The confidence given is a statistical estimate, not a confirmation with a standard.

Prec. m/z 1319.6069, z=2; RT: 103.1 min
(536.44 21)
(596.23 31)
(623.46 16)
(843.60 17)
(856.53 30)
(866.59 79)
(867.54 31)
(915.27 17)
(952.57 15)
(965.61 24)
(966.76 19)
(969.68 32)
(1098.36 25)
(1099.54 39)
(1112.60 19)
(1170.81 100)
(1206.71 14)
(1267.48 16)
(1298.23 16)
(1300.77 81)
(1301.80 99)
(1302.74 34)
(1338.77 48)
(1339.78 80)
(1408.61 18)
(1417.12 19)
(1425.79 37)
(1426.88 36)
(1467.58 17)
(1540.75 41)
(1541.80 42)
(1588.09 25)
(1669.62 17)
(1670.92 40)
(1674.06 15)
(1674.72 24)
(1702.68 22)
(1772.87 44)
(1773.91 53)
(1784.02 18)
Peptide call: [Carbamidomethyl]-VVEVNEELEDSPEFVNESPYEK (long shot, 35%)
Observed mass: 2637.199 Da
Fragment ions:
536.44,y4
623.46,y5 +S
866.59,y7 +NE
965.61,y8 +V
1112.60,y9 +F
1338.77,y11 +PE
1425.79,y12 +S
1540.75,y13 +D
856.53,b7
969.68,b8 +L
1300.77,b11 +EDS
1674.06,b14 +PEF
1772.87,b15 +V
952.57,b8-NH3
867.54,y7 M+1
966.76,y8 M+1
1426.88,y12 M+1
1541.80,y13 M+1
1773.91,b15 M+1

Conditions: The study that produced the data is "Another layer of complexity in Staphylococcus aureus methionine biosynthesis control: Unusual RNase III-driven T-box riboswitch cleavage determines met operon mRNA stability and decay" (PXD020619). Species sampled: Staphylococcus aureus subsp. aureus str. Newman. Sample details: strain: Newman; material: cells; medium: chemically defined medium without methionine; treatment: methionine addition after methionine deprivation; dose: 10 mM methionine; time: 60 min after methionine addition; method: Orbitrap Elite, label-free. Enzymatic digestion was performed using trypsin. Spectra were acquired by CID fragmentation. Fragment m/z values are accurate only to about 0.5.